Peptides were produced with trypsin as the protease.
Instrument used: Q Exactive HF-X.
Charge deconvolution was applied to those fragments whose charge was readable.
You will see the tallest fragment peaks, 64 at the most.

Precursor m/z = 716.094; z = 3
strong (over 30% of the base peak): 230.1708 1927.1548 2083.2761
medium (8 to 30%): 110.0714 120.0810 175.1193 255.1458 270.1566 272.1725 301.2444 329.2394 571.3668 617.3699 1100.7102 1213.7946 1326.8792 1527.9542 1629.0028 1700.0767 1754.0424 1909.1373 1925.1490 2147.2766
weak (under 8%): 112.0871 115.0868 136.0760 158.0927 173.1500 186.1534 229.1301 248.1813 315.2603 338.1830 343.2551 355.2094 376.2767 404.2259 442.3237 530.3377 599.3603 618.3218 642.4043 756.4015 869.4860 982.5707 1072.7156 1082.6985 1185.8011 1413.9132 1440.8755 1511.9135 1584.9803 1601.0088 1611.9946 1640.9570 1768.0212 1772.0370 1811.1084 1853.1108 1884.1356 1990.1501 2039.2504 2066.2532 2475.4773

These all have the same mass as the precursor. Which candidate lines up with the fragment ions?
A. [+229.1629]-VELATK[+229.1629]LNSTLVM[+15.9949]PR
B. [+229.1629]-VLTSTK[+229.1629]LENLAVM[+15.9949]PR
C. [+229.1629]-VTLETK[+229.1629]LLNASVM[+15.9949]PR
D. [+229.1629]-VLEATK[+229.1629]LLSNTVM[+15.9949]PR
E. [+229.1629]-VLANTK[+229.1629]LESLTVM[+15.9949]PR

D
Matched b and y fragment ions: 8 for A, 5 for B, 4 for C, 12 for D and 6 for E.

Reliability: secure, 99%
Fragment matches:
intact tag: 230.1708
b1: 329.2394
a1: 301.2444
b6: 1100.7102
b7: 1213.7946
y2-NH3: 255.1458
y14-CH4SO: 1754.0424
y2: 272.1725
b11: 1629.0028
b8: 1326.8792
y1: 175.1193
b10: 1527.9542
b3: 571.3668
b2: 442.3237
y12-CH4SO: 1511.9135
y7-CH4SO: 756.4015
y8-CH4SO: 869.4860
y9-CH4SO: 982.5707
a11: 1601.0088
b9: 1413.9132
y13-CH4SO: 1640.9570
a7: 1185.8011
y11-CH4SO: 1440.8755
y1-NH3: 158.0927
b4: 642.4043
a6: 1072.7156
y3-CH4SO: 355.2094
immonium R-NH3: 112.0871
b13-CH4SO: 1811.1084
b6-H2O: 1082.6985